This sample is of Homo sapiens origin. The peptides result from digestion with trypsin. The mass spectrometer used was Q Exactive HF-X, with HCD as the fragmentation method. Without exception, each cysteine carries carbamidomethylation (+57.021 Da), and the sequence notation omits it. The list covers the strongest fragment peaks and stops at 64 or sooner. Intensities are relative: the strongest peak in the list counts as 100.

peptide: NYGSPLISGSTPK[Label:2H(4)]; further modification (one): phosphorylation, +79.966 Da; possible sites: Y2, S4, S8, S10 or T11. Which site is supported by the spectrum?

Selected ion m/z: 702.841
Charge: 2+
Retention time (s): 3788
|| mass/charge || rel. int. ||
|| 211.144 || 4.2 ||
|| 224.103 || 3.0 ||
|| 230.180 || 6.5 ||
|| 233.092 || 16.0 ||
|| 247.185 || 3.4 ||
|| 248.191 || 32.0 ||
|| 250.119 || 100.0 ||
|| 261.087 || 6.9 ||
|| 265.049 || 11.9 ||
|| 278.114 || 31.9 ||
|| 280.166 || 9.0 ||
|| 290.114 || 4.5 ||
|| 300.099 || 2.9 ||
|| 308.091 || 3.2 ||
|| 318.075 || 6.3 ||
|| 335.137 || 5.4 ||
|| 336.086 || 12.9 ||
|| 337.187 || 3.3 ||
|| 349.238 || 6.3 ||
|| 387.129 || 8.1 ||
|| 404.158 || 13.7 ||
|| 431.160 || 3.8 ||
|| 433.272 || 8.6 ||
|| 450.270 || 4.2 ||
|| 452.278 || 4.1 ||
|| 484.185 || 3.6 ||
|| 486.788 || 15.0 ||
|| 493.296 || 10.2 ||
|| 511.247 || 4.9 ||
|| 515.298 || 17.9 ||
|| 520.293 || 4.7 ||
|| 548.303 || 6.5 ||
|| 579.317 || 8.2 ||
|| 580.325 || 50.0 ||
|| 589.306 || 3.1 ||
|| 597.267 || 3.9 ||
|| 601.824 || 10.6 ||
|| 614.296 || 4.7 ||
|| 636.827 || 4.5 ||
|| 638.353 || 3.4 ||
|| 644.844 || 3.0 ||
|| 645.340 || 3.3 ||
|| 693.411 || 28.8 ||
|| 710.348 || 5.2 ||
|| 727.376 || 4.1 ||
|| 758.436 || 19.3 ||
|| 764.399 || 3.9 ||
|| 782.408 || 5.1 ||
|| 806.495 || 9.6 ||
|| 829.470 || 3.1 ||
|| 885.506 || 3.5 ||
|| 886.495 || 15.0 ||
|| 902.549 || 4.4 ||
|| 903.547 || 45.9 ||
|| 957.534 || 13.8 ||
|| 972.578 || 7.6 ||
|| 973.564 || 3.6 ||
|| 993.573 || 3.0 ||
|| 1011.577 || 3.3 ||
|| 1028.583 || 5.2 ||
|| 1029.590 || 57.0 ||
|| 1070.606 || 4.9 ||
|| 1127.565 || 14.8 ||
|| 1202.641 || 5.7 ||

The residue carrying it is S4: NYGS[Phospho]PLISGSTPK[Label:2H(4)]. On the basis of b2 at 278.114, b3 at 335.137 and y11 at 1127.565, the site that fits is S4, not Y2. S4, not S8, is consistent with y6 at 580.325, y7 at 693.411 and y9 at 903.547. Take y6 at 580.325, y7 at 693.411 and y9 at 903.547: this evidence fits S4 and not S10.

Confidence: almost certain, 99%
Peak assignments:
211.144  internal PL
230.180  y2-18
248.191  y2
250.119  a2
261.087  b2-17
278.114  b2
335.137  b3
349.238  y3
404.158  b4-98
452.278  y9^2
486.788  y10-98^2
493.296  y5
515.298  y11-98^2
580.325  y6
614.296  b6-98
693.411  y7
727.376  b7-98
806.495  y8
903.547  y9
972.578  y10-98
1029.590  y11-98
1127.565  y11